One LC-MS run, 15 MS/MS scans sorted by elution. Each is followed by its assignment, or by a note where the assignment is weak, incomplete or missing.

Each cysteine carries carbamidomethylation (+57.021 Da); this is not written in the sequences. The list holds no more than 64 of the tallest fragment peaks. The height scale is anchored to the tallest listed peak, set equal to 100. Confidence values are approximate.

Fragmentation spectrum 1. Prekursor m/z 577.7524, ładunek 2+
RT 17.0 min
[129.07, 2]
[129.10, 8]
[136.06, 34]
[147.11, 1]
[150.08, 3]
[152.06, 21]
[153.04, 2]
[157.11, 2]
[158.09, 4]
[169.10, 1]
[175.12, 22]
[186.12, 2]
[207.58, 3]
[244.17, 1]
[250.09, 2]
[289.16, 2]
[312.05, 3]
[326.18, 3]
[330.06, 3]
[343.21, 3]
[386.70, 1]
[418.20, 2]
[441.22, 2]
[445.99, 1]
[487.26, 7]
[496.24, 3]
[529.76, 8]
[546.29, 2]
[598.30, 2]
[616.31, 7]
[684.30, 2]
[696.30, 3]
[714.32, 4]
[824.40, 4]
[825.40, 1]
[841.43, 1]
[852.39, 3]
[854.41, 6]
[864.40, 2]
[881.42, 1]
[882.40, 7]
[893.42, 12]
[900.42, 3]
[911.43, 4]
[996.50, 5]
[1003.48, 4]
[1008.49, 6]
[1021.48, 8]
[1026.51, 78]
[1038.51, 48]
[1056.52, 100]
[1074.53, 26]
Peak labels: 175.12 [y1], 343.21 [y3], 487.26 [y5], 616.31 [y6], 386.70 [y7++], 129.07 [b2], 157.11 [y1-H2O], 158.09 [y1-NH3], 326.18 [y3-NH3], 598.30 [y6-H2O], 841.43 [y8-H3PO4], 441.22 [b5-H3PO4], 714.32 [b8-H3PO4], 882.40 [b10-H3PO4]
Best candidate: GASS(+79.97)REGSPAR
P(correct): 65%
Not ruled out: GAS(+79.97)SREGSPAR (20%)
Localization is not certain.

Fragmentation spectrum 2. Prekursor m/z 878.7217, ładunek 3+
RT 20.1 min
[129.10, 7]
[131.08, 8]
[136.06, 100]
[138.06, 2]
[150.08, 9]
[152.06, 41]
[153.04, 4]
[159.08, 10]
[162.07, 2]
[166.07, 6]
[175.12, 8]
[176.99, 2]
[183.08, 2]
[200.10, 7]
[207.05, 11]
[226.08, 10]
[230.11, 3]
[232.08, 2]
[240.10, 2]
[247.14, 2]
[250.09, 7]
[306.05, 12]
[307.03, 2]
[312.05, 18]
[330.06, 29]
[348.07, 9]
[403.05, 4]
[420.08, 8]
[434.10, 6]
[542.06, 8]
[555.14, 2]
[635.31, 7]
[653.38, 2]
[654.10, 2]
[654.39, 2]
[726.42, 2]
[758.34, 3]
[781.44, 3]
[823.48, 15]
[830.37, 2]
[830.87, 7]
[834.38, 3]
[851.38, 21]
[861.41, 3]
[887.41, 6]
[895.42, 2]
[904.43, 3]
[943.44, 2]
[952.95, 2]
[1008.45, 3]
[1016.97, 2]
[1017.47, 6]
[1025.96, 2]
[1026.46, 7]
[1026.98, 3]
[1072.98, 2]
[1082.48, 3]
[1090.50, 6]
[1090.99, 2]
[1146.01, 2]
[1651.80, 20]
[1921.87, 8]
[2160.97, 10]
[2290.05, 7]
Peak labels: 175.12 [y1], 635.31 [y7], 851.38 [y9], 1651.80 [y17], 159.08 [b2], 230.11 [b3], 904.43 [y19-H3PO4++], 1025.96 [y21-H3PO4++], 1146.01 [b24-H3PO4++], 131.08 [a2]
Best candidate: SAAQQENSS(+79.97)PSRGSSTKSESGGTSAR
P(correct): 60%
Not ruled out: SAAQQENS(+79.97)SPSRGSSTKSESGGTSAR (20%); something unlisted (20%)
Localization is not certain.

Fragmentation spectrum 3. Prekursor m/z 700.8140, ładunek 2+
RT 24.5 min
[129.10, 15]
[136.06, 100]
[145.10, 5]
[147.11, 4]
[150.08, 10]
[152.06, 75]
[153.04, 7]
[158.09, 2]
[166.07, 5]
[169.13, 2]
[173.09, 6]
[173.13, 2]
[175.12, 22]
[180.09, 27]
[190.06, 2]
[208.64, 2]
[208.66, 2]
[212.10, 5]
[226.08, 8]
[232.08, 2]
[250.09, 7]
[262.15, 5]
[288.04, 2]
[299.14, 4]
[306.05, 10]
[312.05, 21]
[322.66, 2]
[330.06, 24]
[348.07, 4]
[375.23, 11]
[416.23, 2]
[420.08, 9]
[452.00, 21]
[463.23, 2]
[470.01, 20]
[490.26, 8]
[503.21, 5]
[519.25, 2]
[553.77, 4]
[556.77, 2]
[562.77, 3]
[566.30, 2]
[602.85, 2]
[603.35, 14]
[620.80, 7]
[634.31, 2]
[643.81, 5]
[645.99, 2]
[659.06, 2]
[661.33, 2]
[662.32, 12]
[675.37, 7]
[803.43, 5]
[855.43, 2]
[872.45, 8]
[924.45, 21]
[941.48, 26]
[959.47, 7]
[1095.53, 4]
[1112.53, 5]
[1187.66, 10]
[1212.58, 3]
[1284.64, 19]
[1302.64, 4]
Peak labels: 175.12 [y1], 262.15 [y2], 375.23 [y3], 490.26 [y4], 675.37 [y6], 803.43 [y7], 173.09 [b2], 158.09 [y1-NH3], 872.45 [y8-H3PO4], 212.10 [b3-H2O], 145.10 [a2]
Best candidate: ATGNSS(+79.97)QGKDLSR
P(correct): 75%
Not ruled out: ATGNS(+79.97)SQGKDLSR (15%)
Localization is not certain.

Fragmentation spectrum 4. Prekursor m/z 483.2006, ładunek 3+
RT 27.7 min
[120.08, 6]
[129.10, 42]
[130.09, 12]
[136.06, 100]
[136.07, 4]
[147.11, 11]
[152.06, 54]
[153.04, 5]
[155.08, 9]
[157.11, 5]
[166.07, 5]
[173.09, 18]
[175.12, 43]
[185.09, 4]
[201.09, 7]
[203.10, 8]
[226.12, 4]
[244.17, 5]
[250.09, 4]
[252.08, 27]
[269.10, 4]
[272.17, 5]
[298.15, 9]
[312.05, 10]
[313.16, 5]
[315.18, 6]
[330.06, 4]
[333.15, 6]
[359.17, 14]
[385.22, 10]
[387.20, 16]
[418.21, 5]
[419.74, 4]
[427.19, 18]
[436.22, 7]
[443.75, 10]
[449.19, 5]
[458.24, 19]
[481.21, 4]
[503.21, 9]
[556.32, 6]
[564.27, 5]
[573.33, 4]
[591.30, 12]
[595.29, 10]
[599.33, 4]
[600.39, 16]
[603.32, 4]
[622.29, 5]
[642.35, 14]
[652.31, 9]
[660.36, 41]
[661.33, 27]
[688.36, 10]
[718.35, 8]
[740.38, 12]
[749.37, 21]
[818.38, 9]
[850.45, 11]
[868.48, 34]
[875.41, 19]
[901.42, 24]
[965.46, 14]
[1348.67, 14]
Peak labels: 175.12 [y1], 387.20 [y3], 458.24 [y4], 595.29 [y5], 298.15 [y5++], 652.31 [y6], 749.37 [y7], 201.09 [b2], 157.11 [y1-H2O], 818.38 [y8-H3PO4], 173.09 [a2]
Best candidate: AETETS(+79.97)PGHAPDR
P(correct): 80%
Not ruled out: AET(+79.97)ETSPGHAPDR (10%); AETET(+79.97)SPGHAPDR (5%)
Localization is not certain.

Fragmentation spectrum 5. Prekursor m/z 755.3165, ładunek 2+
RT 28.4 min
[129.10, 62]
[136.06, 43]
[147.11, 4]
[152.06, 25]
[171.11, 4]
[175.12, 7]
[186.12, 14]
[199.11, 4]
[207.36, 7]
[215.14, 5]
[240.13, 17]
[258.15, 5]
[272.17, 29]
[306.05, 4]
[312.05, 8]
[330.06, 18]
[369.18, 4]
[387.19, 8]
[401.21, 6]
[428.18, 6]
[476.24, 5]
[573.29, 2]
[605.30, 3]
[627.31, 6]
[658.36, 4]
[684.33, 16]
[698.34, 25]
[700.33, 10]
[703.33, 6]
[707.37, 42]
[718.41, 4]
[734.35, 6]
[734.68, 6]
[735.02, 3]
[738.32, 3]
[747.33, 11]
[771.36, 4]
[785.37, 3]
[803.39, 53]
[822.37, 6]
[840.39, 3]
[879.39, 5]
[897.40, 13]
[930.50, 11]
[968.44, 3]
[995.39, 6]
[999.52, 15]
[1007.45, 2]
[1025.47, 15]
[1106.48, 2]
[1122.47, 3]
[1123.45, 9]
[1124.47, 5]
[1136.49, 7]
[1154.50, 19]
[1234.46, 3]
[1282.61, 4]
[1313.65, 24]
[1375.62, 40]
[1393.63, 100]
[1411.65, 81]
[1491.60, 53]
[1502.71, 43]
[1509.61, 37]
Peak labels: 175.12 [y1], 272.17 [y2], 401.21 [y3], 627.31 [y5], 684.33 [y6], 771.36 [y7], 995.39 [y9], 1123.45 [y11], 258.15 [b2], 387.19 [b3], 840.39 [y8-H3PO4], 897.40 [y9-H3PO4], 968.44 [y10-H3PO4], 1025.47 [y11-H3PO4], 1154.50 [y12-H3PO4], 1234.46 [y12-H2O], 1282.61 [y13-H3PO4], 240.13 [b2-H2O], 369.18 [b3-H2O], 1509.61 [parent]
Best candidate: EKEGAGS(+79.97)SGPEEPR
P(correct): 90%
Not ruled out: EKEGAGSS(+79.97)GPEEPR (5%)
Localization is not certain.

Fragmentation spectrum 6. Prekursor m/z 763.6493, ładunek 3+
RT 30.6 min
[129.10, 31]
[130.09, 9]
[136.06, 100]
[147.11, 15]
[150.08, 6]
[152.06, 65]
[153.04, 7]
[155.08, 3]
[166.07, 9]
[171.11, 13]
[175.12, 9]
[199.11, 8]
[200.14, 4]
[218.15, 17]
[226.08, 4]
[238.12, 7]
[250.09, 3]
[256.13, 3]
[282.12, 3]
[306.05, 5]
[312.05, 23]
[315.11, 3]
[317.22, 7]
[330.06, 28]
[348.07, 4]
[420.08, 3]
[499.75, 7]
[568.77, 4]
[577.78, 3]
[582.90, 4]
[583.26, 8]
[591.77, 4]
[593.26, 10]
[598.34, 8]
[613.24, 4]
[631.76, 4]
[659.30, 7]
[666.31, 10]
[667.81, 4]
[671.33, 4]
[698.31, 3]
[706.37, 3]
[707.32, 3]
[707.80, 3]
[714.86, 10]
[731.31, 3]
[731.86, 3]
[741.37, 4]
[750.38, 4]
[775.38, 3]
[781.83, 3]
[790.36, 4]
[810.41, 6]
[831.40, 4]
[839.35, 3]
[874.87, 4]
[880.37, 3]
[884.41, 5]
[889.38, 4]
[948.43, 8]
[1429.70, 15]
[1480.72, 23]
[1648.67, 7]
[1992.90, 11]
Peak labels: 147.11 [y1], 218.15 [y2], 317.22 [y3], 598.34 [y6], 810.41 [y8], 199.11 [b2], 256.13 [b3], 129.10 [y1-H2O], 130.09 [y1-NH3], 200.14 [y2-H2O], 1480.72 [y15-H3PO4], 238.12 [b3-H2O], 613.24 [b6-H3PO4], 171.11 [a2]
Best candidate: TPGCQS(+79.97)PGPGHRS(+79.97)PDSGHVAK
P(correct): 90%

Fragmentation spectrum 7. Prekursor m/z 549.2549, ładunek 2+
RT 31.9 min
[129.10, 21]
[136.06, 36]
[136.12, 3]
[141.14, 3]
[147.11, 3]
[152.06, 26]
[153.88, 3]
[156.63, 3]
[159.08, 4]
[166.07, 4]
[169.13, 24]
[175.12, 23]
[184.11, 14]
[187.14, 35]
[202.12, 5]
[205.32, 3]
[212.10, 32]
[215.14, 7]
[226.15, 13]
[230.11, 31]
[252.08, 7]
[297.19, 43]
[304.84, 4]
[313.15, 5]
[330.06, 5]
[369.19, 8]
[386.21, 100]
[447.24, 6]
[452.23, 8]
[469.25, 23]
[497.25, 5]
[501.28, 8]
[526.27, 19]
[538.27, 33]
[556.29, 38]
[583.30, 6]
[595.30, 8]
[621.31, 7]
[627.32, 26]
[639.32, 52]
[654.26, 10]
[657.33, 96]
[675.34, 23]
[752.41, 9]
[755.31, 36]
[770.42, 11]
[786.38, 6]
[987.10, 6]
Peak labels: 175.12 [y1], 386.21 [y3], 654.26 [y5], 755.31 [y6], 230.11 [b3], 369.19 [y3-NH3], 469.25 [y4-H3PO4], 556.29 [y5-H3PO4], 657.33 [y6-H3PO4], 770.42 [y7-H3PO4], 212.10 [b3-H2O], 202.12 [a3], 159.08 [internal-GT], 187.14 [internal-TI-CO], 215.14 [internal-TI]
Best candidate: AGTITST(+79.97)PNR
P(correct): 95%

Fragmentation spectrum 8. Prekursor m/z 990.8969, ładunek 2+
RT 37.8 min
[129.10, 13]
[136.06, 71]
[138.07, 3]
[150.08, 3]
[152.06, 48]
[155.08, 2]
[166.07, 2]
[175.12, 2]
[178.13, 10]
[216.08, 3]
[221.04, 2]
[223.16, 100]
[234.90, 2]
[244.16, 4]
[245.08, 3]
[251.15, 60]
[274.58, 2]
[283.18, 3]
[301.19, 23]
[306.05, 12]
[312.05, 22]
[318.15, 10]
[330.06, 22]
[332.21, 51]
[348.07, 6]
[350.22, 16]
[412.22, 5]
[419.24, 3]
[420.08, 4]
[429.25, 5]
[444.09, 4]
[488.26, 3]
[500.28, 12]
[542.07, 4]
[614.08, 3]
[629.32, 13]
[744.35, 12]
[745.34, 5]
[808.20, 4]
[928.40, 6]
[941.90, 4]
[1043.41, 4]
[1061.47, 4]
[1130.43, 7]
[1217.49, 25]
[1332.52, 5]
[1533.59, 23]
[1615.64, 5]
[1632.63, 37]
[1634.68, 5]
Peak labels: 244.16 [y2], 301.19 [y3], 429.25 [y4], 500.28 [y5], 629.32 [y6], 744.35 [y7], 251.15 [b2], 350.22 [b3], 129.10 [y1-H2O], 283.18 [y3-H2O], 412.22 [y4-NH3], 928.40 [y9-H3PO4], 1043.41 [y10-H3PO4], 1217.49 [y12-H3PO4], 1332.52 [y13-H3PO4], 1533.59 [y15-H3PO4], 1632.63 [y16-H3PO4], 332.21 [b3-H2O], 419.24 [b4-H2O], 223.16 [a2], 941.90 [parent-H3PO4++], 155.08 [internal-GP], 245.08 [internal-DE]
Best candidate: HIVSNDSSDS(+79.97)DDEAQGPK
P(correct): 80%
Not ruled out: HIVSNDSS(+79.97)DSDDEAQGPK (10%); HIVSNDS(+79.97)SDSDDEAQGPK (5%)
Localization is not certain.

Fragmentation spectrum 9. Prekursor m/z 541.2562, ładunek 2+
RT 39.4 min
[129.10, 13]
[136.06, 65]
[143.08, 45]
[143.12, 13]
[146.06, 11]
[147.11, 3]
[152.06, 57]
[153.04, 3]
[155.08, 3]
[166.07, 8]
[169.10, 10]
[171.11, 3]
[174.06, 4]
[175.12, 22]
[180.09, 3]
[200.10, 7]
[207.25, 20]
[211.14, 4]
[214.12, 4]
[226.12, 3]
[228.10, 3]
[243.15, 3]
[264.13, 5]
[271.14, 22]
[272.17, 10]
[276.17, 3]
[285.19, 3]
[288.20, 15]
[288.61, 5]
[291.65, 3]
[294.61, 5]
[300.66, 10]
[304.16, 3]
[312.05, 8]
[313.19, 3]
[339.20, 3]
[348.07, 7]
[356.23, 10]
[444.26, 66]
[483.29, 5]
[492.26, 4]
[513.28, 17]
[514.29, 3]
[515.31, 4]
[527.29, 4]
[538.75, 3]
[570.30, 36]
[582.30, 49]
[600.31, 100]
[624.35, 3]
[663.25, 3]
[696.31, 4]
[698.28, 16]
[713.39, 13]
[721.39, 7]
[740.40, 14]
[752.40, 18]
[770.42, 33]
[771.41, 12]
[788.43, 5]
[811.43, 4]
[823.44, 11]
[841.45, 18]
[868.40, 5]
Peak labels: 175.12 [y1], 276.17 [y2], 444.26 [y4], 698.28 [y6], 868.40 [y8], 143.08 [b2], 214.12 [b3], 271.14 [b4], 513.28 [y5-H3PO4], 600.31 [y6-H3PO4], 300.66 [y6-H3PO4++], 713.39 [y7-H3PO4], 770.42 [y8-H3PO4], 841.45 [y9-H3PO4], 243.15 [a4], 143.12 [internal-GI-CO], 169.10 [internal-PA], 171.11 [internal-GI], 200.10 [internal-AAG], 313.19 [internal-AAGI]
Best candidate: AAAGISS(+79.97)PATR
P(correct): 98%

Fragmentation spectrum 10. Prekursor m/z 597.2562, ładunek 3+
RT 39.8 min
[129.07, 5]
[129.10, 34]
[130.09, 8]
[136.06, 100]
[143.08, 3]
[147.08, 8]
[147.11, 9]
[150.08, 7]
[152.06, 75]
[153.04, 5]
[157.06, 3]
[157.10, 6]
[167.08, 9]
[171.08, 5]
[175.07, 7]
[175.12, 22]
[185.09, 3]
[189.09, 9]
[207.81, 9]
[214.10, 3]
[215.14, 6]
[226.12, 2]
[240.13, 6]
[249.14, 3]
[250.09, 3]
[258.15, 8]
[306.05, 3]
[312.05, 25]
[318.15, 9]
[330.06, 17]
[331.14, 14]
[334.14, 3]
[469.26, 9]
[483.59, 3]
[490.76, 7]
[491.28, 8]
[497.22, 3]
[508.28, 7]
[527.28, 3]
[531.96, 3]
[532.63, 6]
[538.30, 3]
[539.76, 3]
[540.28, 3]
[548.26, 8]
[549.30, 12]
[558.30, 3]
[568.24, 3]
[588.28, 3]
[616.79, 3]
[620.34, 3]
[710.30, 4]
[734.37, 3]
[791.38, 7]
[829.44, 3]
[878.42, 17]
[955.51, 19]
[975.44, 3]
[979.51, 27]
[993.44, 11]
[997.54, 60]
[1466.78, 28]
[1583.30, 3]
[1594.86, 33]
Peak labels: 147.11 [y1], 491.28 [y4], 620.34 [y5], 734.37 [y6], 791.38 [y7], 878.42 [y8], 993.44 [y9], 497.22 [y9++], 568.24 [y16+++], 175.07 [b2], 129.10 [y1-H2O], 130.09 [y1-NH3], 258.15 [y2-H2O], 975.44 [y9-H2O], 588.28 [y11-H3PO4++], 616.79 [y12-H3PO4++], 157.06 [b2-H2O], 147.08 [a2]
Best candidate: SSPSTGS(+79.97)LDSGNESKEK
P(correct): 85%
Not ruled out: something unlisted (15%)

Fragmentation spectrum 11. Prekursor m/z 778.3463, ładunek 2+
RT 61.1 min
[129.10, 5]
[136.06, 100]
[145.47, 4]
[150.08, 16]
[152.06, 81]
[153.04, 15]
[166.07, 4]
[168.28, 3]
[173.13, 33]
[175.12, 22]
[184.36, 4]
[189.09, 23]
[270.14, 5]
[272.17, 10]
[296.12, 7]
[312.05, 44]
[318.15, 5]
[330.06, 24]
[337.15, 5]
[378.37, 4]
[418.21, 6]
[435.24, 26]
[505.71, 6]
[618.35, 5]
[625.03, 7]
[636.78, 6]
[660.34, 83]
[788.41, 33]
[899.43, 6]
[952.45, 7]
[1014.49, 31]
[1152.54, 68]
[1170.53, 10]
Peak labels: 175.12 [y1], 435.24 [y3], 660.34 [y5], 788.41 [y6], 1014.49 [y8], 189.09 [b2], 418.21 [y3-NH3], 899.43 [y7-H2O], 270.14 [b3-H2O]
Best candidate: TSVSS(+79.97)PEQPQPYR
P(correct): 70%
Not ruled out: TSVS(+79.97)SPEQPQPYR (25%)
Localization is not certain.

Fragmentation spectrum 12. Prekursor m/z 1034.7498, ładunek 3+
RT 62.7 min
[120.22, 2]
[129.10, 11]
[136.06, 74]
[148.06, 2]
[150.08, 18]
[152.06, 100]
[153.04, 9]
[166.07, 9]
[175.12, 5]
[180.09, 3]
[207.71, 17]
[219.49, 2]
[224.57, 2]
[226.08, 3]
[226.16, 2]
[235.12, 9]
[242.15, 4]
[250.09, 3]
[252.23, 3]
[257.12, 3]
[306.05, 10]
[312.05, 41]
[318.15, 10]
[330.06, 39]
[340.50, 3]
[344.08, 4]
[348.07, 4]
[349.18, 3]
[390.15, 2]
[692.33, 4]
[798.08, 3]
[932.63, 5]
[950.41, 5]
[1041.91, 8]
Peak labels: 175.12 [y1], 349.18 [y3], 692.33 [y6], 950.41 [y8], 242.15 [b2]
Best candidate: IQQQAGT(+79.97)VPHSQEEDS(+79.97)QEEEEDVSSR
P(correct): 25%
Not ruled out: IQQQAGTVPHS(+79.97)QEEDS(+79.97)QEEEEDVSSR (20%); IQQQAGT(+79.97)VPHS(+79.97)QEEDSQEEEEDVSSR (10%); something unlisted (45%)
Localization is not certain.

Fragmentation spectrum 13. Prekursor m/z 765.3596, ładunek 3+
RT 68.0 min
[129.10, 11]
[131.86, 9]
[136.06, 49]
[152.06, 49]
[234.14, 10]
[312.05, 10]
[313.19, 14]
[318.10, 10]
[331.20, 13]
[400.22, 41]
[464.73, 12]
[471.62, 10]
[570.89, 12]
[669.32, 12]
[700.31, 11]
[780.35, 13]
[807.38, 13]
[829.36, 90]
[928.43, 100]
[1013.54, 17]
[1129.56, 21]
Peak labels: 234.14 [y2], 331.20 [y3], 700.31 [b6], 829.36 [b7], 928.43 [b8], 129.10 [y1-H2O], 313.19 [y3-H2O], 400.22 [y4-H3PO4]
Best candidate: SPERTEEVLSPDGSPSKS(+79.97)PSK
P(correct): 75%
Not ruled out: SPERTEEVLS(+79.97)PDGSPSKSPSK (5%); something unlisted (20%)
Localization is not certain.

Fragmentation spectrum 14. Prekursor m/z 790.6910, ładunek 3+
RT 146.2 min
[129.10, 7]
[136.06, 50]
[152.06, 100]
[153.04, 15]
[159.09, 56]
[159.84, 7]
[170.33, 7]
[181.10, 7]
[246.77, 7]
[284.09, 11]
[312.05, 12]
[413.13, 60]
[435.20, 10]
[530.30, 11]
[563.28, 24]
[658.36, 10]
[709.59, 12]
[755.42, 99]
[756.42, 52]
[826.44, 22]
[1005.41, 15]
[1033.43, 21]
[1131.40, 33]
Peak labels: 530.30 [y5], 658.36 [y6], 755.42 [y7], 826.44 [y8], 435.20 [b3], 1131.40 [b9], 1033.43 [b9-H3PO4], 159.09 [Imm-W]
Best candidate: RYDS(+79.97)DDDLAWNIAPQGLQGR
P(correct): 90%

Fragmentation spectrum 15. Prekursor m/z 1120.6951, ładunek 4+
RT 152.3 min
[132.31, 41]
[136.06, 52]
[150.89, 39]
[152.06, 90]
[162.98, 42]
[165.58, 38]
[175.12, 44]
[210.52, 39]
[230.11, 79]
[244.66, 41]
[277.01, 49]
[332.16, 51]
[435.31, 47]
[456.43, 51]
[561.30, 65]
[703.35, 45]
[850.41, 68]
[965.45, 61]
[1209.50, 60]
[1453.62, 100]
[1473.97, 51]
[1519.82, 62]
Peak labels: 175.12 [y1], 561.30 [y5], 850.41 [y8], 965.45 [y9], 1209.50 [y11], 1453.62 [y13], 230.11 [b2]
Best candidate: TQTY(+79.97)PTDWSDDESNNPFSSTDANGDSNPFDEDTTSGTEVR
P(correct): 10%
Not ruled out: TQTYPTDWS(+79.97)DDESNNPFSSTDANGDSNPFDEDTTSGTEVR (10%); TQT(+79.97)YPTDWSDDESNNPFSSTDANGDSNPFDEDTTSGTEVR (10%); TQTYPTDWSDDES(+79.97)NNPFSSTDANGDSNPFDEDTTSGTEVR (5%); something unlisted (65%)
Localization is not certain.

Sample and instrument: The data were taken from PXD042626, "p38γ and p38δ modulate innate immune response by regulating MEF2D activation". Species sampled: Mus musculus. Protease used: trypsin. The instrument used was Q Exactive HF.